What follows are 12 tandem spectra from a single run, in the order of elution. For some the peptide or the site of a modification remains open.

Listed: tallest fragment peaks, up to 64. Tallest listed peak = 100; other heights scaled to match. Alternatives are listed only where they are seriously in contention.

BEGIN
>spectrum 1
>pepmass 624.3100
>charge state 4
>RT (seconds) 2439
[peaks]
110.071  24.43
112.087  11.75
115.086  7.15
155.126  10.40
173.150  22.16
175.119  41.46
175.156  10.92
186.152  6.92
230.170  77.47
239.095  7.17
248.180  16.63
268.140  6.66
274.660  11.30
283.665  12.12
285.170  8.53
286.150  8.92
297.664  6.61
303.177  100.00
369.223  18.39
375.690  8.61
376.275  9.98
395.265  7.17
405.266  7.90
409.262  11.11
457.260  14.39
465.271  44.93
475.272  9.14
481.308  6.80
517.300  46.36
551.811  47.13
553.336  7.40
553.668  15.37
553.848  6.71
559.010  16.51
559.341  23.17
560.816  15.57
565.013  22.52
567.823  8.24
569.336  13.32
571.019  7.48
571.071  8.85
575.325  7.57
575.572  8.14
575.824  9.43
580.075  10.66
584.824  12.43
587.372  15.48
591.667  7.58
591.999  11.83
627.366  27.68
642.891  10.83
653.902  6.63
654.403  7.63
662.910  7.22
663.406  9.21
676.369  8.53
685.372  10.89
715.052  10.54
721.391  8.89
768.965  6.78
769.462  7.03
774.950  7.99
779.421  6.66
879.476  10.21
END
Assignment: (tmt)-TK(tmt)ETDS(ph)PST(ph)PGK(tmt)DQR
Conf.: 65%
Close rivals: (tmt)-TK(tmt)ETDS(ph)PS(ph)TPGK(tmt)DQR, 15%; (tmt)-TK(tmt)ETDSPS(ph)T(ph)PGK(tmt)DQR, 10%
Protein: Retinoic acid-induced protein 1 (RAI1, Q7Z5J4)
Position in protein: 1128-1142
Measured neutral mass: 2493.211 Da
Matched peaks (first sequence): 303.18: y2, 230.17: tag ion, 551.81: b6-H3PO4²⁺, 517.30: b5²⁺, 465.27: y6²⁺, 175.12: y1, 627.37: internal PGK(tmt)D, 112.09: imm(R-NH3), 409.26: b3²⁺, 286.15: y2-NH3

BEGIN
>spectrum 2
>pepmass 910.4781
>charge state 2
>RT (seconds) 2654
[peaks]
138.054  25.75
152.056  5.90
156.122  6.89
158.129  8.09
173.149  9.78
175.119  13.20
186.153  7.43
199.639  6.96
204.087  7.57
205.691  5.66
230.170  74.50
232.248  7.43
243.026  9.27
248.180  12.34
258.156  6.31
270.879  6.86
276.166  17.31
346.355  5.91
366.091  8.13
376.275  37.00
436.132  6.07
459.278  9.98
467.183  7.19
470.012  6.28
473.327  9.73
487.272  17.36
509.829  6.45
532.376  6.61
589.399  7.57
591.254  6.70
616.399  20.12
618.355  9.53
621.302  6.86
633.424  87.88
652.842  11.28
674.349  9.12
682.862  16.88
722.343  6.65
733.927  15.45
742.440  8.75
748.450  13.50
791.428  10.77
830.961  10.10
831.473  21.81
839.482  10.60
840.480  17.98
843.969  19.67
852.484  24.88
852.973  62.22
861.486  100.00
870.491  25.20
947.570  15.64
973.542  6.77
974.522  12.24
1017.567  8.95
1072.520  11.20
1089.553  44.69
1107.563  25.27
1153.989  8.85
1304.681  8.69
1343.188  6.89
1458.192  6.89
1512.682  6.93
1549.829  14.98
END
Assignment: (tmt)-AGETRFT(ph)DTRK(tmt)
Conf.: 85%
Close rivals: (tmt)-AGET(ph)RFTDTRK(tmt), 15%
Protein: Elongation factor 2 (EEF2, P13639)
Position in protein: 51-61
Measured neutral mass: 1818.942 Da
Matched peaks (first sequence): 861.49: precursor-H3PO4²⁺, 633.42: y3, 230.17: tag ion, 1089.55: b8-H3PO4, 376.28: y1, 616.40: y3-NH3, 487.27: b3, 748.45: y4, 974.52: b7-H3PO4, 459.28: a3, 618.36: y8-H3PO4²⁺, 532.38: y2

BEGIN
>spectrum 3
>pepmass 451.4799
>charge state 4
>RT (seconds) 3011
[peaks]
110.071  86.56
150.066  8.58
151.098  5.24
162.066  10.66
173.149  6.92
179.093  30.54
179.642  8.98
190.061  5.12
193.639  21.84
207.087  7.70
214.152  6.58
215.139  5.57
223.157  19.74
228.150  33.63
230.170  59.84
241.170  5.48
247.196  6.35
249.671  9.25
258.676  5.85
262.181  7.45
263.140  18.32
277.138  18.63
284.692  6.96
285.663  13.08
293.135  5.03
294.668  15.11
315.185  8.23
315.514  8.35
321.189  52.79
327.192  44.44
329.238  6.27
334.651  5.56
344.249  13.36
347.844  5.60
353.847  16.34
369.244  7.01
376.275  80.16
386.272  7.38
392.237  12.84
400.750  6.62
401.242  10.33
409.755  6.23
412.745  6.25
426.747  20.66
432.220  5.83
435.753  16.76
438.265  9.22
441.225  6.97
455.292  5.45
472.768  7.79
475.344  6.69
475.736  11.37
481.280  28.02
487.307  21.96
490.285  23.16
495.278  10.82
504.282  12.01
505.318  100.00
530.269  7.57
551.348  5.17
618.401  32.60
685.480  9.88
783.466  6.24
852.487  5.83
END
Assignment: (tmt)-RS(ph)LTNS(ph)HLEK(tmt)
Conf.: 98%
Protein: Sodium-coupled neutral amino acid symporter 1 (SLC38A1, Q9H2H9)
Position in protein: 51-60
Measured neutral mass: 1801.890 Da
Matched peaks: 505.32: y2, 110.07: imm(H), 376.28: y1, 230.17: tag ion, 228.15: b2-H3PO4²⁺, 618.40: y3, 487.31: y2-H2O, 193.64: b1²⁺, 277.14: b2²⁺, 392.24: b5-H3PO4²⁺, 475.74: b6-H3PO4²⁺, 386.27: b1, 441.23: b5²⁺, 284.69: b3-H3PO4²⁺, 412.75: y5-H3PO4²⁺, 783.47: b5-H3PO4, 432.22: b5-H2O²⁺, 215.14: internal LT, 455.29: b2-H3PO4

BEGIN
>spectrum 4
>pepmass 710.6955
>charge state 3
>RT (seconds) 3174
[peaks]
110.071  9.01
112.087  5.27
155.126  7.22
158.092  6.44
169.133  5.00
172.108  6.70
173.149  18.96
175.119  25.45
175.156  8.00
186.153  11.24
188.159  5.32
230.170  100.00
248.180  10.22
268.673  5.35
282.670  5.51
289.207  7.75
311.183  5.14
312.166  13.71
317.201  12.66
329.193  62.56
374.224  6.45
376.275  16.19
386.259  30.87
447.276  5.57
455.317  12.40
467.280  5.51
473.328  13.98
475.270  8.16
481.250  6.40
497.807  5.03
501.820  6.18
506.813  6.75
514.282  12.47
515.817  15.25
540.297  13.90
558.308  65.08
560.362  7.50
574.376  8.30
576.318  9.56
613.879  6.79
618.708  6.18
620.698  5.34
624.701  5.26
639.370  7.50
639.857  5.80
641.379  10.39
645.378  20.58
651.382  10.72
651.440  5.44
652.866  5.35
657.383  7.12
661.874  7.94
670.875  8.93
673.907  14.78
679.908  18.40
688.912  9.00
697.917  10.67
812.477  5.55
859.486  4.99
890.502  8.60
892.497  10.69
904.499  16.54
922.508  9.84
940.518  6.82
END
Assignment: (tmt)-SGTT(ph)PK(tmt)PVINST(ph)PGR
Conf.: 50%
Close rivals: (tmt)-SGTTPK(tmt)PVINS(ph)T(ph)PGR, 35%; (tmt)-SGTT(ph)PK(tmt)PVINS(ph)TPGR, 15%
Protein: Cell division cycle 5-like protein (CDC5L, Q99459)
Position in protein: 427-441
Measured neutral mass: 2129.065 Da
Matched peaks (first sequence): 230.17: tag ion, 558.31: b4-H3PO4, 329.19: y3, 175.12: y1, 312.17: y3-NH3, 317.20: b1, 922.51: y9-H3PO4, 688.91: y11-H3PO4²⁺, 475.27: b3, 289.21: a1, 506.81: b6-H3PO4²⁺, 374.22: b2, 158.09: y1-NH3, 447.28: a3, 651.44: internal PK(tmt)PV, 112.09: imm(R-NH3), 311.18: y3-H2O

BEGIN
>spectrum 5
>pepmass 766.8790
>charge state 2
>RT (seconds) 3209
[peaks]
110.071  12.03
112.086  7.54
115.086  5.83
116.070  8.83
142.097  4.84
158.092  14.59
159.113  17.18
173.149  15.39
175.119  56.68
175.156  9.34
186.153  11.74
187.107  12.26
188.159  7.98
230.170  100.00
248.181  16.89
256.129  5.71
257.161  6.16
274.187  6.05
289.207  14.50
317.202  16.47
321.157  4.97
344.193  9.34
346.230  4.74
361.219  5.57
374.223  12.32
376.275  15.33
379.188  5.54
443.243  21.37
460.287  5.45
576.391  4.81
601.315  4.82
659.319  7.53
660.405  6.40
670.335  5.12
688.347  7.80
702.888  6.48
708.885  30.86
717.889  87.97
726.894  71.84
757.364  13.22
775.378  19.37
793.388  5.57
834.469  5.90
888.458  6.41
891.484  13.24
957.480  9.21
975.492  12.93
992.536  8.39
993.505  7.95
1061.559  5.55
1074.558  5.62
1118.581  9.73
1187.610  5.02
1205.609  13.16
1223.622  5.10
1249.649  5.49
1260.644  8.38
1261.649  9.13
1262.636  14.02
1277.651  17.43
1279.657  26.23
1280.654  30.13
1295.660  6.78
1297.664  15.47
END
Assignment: (tmt)-SGS(ph)TGSSLSVSVR
Conf.: 98%
Protein: Brefeldin A-inhibited guanine nucleotide-exchange protein 3 (ARFGEF3, Q5TH69)
Position in protein: 2095-2107
Measured neutral mass: 1531.743 Da
Matched peaks: 230.17: tag ion, 717.89: precursor-H3PO4²⁺, 175.12: y1, 443.24: b3-H3PO4, 775.38: b7-H3PO4, 317.20: b1, 158.09: y1-NH3, 289.21: a1, 891.48: y9, 975.49: b9-H3PO4, 374.22: b2, 1118.58: y12-H3PO4, 344.19: y3-NH3, 992.54: y10, 688.35: b6-H3PO4, 112.09: imm(R-NH3), 888.46: b8-H3PO4, 660.41: y6, 257.16: y2-NH3, 274.19: y2, 834.47: y8, 1074.56: b10-H3PO4, 361.22: y3, 1061.56: y11-H3PO4, 460.29: y4, 601.32: b5-H3PO4, 346.23: a2

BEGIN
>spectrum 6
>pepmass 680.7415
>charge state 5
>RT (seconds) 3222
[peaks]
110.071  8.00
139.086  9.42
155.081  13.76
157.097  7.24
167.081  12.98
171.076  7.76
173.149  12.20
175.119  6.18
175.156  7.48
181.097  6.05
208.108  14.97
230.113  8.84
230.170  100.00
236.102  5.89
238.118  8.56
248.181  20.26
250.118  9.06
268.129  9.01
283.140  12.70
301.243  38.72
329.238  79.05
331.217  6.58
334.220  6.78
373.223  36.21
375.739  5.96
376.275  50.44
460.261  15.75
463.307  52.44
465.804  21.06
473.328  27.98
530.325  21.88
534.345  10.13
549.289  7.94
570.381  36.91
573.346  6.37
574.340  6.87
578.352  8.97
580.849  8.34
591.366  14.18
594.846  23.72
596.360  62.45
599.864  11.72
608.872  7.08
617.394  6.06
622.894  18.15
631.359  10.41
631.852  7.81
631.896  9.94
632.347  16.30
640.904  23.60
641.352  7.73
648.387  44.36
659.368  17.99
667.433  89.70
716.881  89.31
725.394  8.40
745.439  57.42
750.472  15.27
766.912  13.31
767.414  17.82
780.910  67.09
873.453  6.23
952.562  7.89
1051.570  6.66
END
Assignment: (tmt)-TEIK(tmt)EEEDQPSTSATQSS(ph)PAPGQSK(tmt)
Conf.: 40%
Close rivals: (tmt)-TEIK(tmt)EEEDQPSTSATQS(ph)SPAPGQSK(tmt), 15%; (tmt)-TEIK(tmt)EEEDQPSTS(ph)ATQSSPAPGQSK(tmt), 15%; (tmt)-TEIK(tmt)EEEDQPS(ph)TSATQSSPAPGQSK(tmt), 10%
Measured neutral mass: 3398.671 Da
Matched peaks (first sequence): 230.17: tag ion, 716.88: b8²⁺, 780.91: b9²⁺, 745.44: y5, 463.31: y2, 376.28: y1, 648.39: y4, 373.22: y5²⁺, 594.85: b6²⁺, 530.33: b5²⁺, 465.80: b4²⁺, 659.37: b7²⁺, 460.26: b2, 591.37: y3, 283.14: internal PGQ, 631.36: y4-NH3, 574.34: y3-NH3, 331.22: b1, 573.35: b3

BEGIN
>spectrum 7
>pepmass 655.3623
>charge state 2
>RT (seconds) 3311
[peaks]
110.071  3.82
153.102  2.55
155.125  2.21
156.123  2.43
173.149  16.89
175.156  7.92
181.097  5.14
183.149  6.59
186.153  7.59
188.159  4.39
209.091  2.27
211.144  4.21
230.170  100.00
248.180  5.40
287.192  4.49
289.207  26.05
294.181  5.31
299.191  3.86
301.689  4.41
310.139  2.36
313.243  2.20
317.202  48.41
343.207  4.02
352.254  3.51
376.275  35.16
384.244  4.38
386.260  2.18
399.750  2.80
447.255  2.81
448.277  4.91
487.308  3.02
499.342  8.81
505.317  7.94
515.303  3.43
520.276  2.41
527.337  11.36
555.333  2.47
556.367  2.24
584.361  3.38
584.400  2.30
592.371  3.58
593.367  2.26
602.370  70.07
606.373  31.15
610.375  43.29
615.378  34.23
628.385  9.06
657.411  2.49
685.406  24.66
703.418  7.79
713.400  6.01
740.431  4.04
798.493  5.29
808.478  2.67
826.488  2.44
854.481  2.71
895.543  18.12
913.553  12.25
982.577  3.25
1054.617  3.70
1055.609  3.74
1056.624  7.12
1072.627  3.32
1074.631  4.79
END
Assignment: (tmt)-SPLT(ph)PEK(tmt)
Conf.: 99%
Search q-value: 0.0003
Measured neutral mass: 1308.710 Da
Matched peaks: 230.17: tag ion, 602.37: y3, 317.20: b1, 610.38: b4-H3PO4, 376.28: y1, 606.37: precursor-H3PO4²⁺, 289.21: a1, 685.41: y4-H3PO4, 895.54: y6-H3PO4, 527.34: b3, 499.34: a3, 505.32: y2, 183.15: internal PL-CO, 798.49: y5-H3PO4, 448.28: y6-H3PO4²⁺, 211.14: internal PL, 343.21: y4-H3PO4²⁺, 584.36: y3-H2O, 487.31: y2-H2O, 399.75: y5-H3PO4²⁺, 386.26: a2

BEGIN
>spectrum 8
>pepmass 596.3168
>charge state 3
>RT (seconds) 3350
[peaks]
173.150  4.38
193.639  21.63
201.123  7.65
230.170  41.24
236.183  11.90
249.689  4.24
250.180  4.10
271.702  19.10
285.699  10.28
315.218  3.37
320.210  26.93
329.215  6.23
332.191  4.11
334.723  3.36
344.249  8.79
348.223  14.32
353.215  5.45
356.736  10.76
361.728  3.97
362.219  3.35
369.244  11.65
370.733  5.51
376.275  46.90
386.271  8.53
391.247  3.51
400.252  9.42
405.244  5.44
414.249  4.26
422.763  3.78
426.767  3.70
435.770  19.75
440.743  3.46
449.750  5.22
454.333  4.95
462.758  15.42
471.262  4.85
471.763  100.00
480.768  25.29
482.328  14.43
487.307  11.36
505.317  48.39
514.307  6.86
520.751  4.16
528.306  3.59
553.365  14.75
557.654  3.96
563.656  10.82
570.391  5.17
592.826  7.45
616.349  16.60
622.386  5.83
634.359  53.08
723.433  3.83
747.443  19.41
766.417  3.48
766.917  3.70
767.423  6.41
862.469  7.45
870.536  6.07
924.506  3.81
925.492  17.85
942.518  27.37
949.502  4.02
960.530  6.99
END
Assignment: (tmt)-RLAS(ph)TSDIEEK(tmt)
Conf.: 80%
Close rivals: (tmt)-RLAST(ph)SDIEEK(tmt), 15%
Protein: Protein phosphatase 1 regulatory subunit 12A (PPP1R12A, O14974)
Position in protein: 504-514
Measured neutral mass: 1785.929 Da
Matched peaks (first sequence): 471.76: b7-H3PO4²⁺, 634.36: y3, 505.32: y2, 376.28: y1, 230.17: tag ion, 942.52: b7-H3PO4, 320.21: b4-H3PO4²⁺, 193.64: b1²⁺, 747.44: y4, 616.35: y3-H2O, 553.37: b3-NH3, 482.33: b2-NH3, 487.31: y2-H2O, 563.66: precursor-H3PO4³⁺, 285.70: b3²⁺, 386.27: b1, 592.83: b9-H3PO4²⁺, 862.47: y5, 370.73: b5-H3PO4²⁺, 570.39: b3, 414.25: b6-H3PO4²⁺, 520.75: b7²⁺, 250.18: b2²⁺, 949.50: y6, 528.31: b8-H3PO4²⁺

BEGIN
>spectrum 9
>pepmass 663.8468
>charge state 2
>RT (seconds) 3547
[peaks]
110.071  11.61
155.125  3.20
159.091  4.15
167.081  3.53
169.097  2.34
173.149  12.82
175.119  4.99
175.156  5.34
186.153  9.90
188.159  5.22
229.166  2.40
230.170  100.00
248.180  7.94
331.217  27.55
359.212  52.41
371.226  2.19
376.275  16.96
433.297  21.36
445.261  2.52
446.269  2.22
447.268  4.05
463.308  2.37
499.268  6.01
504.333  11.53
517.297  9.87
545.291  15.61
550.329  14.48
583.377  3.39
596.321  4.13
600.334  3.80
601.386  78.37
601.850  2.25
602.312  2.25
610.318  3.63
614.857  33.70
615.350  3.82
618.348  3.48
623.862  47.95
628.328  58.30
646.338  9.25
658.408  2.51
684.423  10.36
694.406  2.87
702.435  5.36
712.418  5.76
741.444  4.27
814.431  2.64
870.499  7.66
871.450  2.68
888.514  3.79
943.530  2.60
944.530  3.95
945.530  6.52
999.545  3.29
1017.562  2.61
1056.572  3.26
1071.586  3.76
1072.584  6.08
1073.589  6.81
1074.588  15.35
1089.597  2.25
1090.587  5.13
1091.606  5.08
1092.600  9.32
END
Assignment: (tmt)-EWT(ph)PAGK(tmt)
Conf.: 99%
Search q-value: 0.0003
Protein: AP-3 complex subunit beta-1 (AP3B1, O00203)
Position in protein: 659-665
Measured neutral mass: 1325.679 Da
Matched peaks: 230.17: tag ion, 601.39: y4, 628.33: b3-H3PO4, 359.21: b1, 614.86: precursor-H3PO4²⁺, 331.22: a1, 433.30: y2, 376.28: y1, 545.29: b2, 504.33: y3, 684.42: y5-H3PO4, 517.30: a2, 870.50: y6-H3PO4, 159.09: imm(W), 583.38: y4-H2O, 169.10: internal PA

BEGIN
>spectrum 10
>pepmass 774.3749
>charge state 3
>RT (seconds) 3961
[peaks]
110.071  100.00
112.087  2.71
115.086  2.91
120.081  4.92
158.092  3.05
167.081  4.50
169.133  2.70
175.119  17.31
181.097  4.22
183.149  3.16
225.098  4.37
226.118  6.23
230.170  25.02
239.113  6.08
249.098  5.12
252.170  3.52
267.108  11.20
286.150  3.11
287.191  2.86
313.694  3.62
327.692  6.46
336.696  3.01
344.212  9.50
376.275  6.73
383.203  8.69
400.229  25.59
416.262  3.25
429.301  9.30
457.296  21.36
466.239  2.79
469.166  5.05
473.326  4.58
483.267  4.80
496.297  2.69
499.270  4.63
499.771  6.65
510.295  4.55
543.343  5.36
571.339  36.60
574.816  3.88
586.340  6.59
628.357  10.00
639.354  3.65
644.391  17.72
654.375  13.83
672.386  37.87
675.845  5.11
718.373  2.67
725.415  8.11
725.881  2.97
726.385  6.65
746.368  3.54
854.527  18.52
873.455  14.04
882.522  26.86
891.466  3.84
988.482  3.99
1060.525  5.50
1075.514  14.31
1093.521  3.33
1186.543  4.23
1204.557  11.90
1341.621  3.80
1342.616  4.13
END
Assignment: (tmt)-GGLNTPLHESDFSGVT(ph)PQR
Conf.: 98%
Protein: Cell division cycle 5-like protein (CDC5L, Q99459)
Position in protein: 381-399
Measured neutral mass: 2320.103 Da
Matched peaks: 110.07: imm(H), 672.39: b5, 571.34: b4, 882.52: b7, 400.23: y3, 230.17: tag ion, 457.30: b3, 854.53: a7, 644.39: a5, 175.12: y1, 1075.51: y10-H3PO4, 873.46: y8-H3PO4, 654.38: b5-H2O, 1204.56: y11-H3PO4, 267.11: internal HE, 344.21: b2, 429.30: a3, 383.20: y3-NH3, 726.39: y7-H3PO4, 226.12: internal PQ, 239.11: internal HE-CO, 543.34: a4, 249.10: internal HE-H2O, 675.85: b11²⁺, 469.17: internal HESD, 120.08: imm(F), 483.27: y4-H3PO4, 510.30: b8²⁺, 1342.62: y12-H3PO4 isotope, 988.48: y9-H3PO4, 574.82: b9²⁺, 1341.62: y12-H3PO4, 639.35: y6-H3PO4, 286.15: y2-NH3, 158.09: y1-NH3, 287.19: b1, 112.09: imm(R-NH3)

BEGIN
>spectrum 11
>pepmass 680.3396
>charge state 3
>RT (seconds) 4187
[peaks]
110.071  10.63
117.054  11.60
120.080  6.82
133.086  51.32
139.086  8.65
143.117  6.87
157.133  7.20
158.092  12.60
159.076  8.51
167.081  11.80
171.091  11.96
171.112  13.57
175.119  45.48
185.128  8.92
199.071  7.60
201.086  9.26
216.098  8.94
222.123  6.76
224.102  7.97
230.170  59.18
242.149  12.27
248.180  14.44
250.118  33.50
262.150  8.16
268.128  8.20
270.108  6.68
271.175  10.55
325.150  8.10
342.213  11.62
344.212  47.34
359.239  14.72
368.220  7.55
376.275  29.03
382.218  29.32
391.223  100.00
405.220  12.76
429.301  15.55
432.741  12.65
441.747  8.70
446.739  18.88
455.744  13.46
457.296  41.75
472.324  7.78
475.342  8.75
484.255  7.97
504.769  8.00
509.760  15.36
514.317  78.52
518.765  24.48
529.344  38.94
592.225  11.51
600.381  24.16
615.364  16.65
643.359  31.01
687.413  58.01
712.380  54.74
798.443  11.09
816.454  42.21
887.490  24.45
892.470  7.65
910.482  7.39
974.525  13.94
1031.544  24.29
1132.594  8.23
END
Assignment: (tmt)-NLGES(ph)PTGSAESAGIALR
Conf.: 99%
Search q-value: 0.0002
Protein: Chloride channel protein 2 (CLCN2, P51788)
Position in protein: 708-725
Measured neutral mass: 2037.997 Da
Matched peaks: 514.32: b3, 230.17: tag ion, 687.41: y7, 712.38: b5-H3PO4, 344.21: b1, 175.12: y1, 816.45: y8, 457.30: b2, 529.34: y5, 643.36: b4, 887.49: y9, 1031.54: y11, 600.38: y6, 615.36: a4, 429.30: a2, 359.24: y3, 974.53: y10, 171.11: internal LG, 158.09: y1-NH3, 242.15: internal AGI, 342.21: y3-NH3, 798.44: y8-H2O, 271.18: y2-NH3, 201.09: internal AE, 216.10: internal GSA, 185.13: internal IA, 159.08: internal TG, 1132.59: y12, 472.32: y4, 910.48: b7-H3PO4, 157.13: internal IA-CO, 143.12: internal LG-CO

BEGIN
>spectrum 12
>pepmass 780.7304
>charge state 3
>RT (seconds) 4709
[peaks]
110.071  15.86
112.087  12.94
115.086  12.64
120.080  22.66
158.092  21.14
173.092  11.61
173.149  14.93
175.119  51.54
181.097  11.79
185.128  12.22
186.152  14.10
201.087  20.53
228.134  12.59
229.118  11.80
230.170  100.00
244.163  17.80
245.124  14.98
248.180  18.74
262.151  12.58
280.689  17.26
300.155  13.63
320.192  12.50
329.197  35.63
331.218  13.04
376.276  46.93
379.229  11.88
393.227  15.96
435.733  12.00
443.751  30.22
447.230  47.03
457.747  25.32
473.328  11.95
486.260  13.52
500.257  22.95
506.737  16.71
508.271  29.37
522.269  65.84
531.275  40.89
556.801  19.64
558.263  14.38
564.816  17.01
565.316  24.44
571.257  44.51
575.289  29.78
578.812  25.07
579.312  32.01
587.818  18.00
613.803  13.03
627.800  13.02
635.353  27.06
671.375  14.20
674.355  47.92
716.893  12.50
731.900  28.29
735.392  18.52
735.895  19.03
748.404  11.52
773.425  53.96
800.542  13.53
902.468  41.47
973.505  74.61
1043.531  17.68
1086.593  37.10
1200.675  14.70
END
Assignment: (tmt)-TRTS(ph)QEELLAEVVQGQSR
Conf.: 75%
Close rivals: (tmt)-TRT(ph)SQEELLAEVVQGQSR, 20%
Protein: Zinc finger CCCH domain-containing protein 14 (ZC3H14, Q6PJT7)
Position in protein: 387-404
Measured neutral mass: 2339.169 Da
Matched peaks (first sequence): 230.17: tag ion, 973.51: y9, 522.27: b7-H3PO4²⁺, 773.43: y7, 175.12: y1, 674.36: y6, 447.23: y4, 571.26: b7²⁺, 902.47: y8, 1086.59: y10, 329.20: b4-H3PO4²⁺, 579.31: b8-H3PO4²⁺ isotope, 575.29: y5, 635.35: b9-H3PO4²⁺, 457.75: b6-H3PO4²⁺, 578.81: b8-H3PO4²⁺, 158.09: y1-NH3, 201.09: internal AE, 735.90: b11-H3PO4²⁺ isotope, 735.39: b11-H3PO4²⁺, 244.16: b2²⁺, 1043.53: b7-H3PO4, 506.74: b6²⁺, 393.23: b5-H3PO4²⁺, 245.12: y2-NH3, 558.26: y5-NH3, 300.16: internal AEV, 331.22: b1, 627.80: b8²⁺, 112.09: imm(R-NH3), 228.13: internal VQ, 262.15: y2, 185.13: internal LA, 229.12: internal EV, 173.09: internal AE-CO

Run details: The sample material stems from Homo sapiens. Recorded for this sample: strain: HuCCT1; material: biliary tract cancer cells; extract: IMAC phosphopeptide enrichment. Protein digestion was performed with trypsin. Measured on Q Exactive.